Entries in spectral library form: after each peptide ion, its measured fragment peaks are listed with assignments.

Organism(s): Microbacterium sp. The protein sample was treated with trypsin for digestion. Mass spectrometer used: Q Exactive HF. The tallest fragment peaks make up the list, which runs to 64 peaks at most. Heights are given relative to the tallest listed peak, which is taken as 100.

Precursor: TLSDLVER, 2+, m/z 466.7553
(86.097 18%) = Imm-L/I
(101.071 4%)
(143.118 4%)
(159.092 6%)
(175.119 17%) = y1
(187.144 100%) = a2
(215.139 14%) = b2
(272.176 6%)
(304.165 4%) = y2
(316.151 4%) = internal LSD
(516.314 16%) = y4
(632.334 6%)
(718.371 44%) = y6
Estimated confidence: high, 99%